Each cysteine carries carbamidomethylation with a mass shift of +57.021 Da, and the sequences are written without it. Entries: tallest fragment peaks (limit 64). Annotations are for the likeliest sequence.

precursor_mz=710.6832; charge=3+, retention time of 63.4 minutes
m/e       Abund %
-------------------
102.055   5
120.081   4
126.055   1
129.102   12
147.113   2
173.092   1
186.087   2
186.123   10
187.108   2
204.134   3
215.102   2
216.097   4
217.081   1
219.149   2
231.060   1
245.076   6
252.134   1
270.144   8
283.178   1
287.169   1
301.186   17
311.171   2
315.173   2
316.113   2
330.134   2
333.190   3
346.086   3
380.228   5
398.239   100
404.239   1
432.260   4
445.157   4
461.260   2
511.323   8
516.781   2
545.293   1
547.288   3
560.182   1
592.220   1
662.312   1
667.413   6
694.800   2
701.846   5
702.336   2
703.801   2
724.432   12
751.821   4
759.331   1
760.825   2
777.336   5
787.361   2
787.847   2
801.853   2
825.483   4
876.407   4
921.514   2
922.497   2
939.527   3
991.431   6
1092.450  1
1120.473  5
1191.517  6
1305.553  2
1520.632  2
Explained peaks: immonium E = 102.055; immonium F = 120.081; y1-H2O = 129.102; y1 = 147.113; int(AN) = 186.087; b2 = 186.123; y2-NH3 = 187.108; y2 = 204.134; int(VD) = 215.102; int(NT) = 216.097; int(DE-CO) = 217.081; int(DD) = 231.060; int(DE) = 245.076; int(PPG) = 252.134; y3-H2O = 283.178; y3 = 301.186; int(DEA) = 316.113; b3 = 333.190; int(DDD) = 346.086; y4-H2O = 380.228; y4 = 398.239; y9-H2O²⁺ = 404.239; b4 = 432.260; int(VDDD) = 445.157; y10-H2O²⁺ = 461.260; y5 = 511.323; b5 = 547.288; b6 = 662.312; y7 = 667.413; b13-H2O²⁺ = 694.800; b13²⁺ = 703.801; y8 = 724.432; b15-H2O²⁺ = 751.821; b7-H2O = 759.331; b15²⁺ = 760.825; b7 = 777.336; b16-NH3²⁺ = 801.853; y9 = 825.483; b8 = 876.407; y10-H2O = 921.514; y10-NH3 = 922.497; y10 = 939.527; b9 = 991.431; b10 = 1120.473; b11 = 1191.517; b12 = 1305.553; b15 = 1520.632
Call: GKFVDDDVDEANTGGVIPPGK
Confidence: very strong
Chemical formula: C92H144N24O34 | Calculated mass: 2129.0277 Da | Error: +0.0 ppm | Explained intensity: 89% | Cleavages seen: 19 of 20 | Precursor neutral mass: 2129.028 Da | Residues the ladder does not order: G1-K2

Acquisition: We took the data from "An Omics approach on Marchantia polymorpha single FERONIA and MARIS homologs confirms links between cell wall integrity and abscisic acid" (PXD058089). The sample analysed here came from Marchantia polymorpha. Experimental condition: run type: fraction series; material: thallus with rhizoids; pooled conditions: Tak-1, Tak-2, Mpfer-1, Mpmri-1; extract: strong cation exchange fractionation; fraction: SCX fraction 6. The peptides come from proteins digested with trypsin. Fragmentation by HCD; spectra measured on Q Exactive Plus.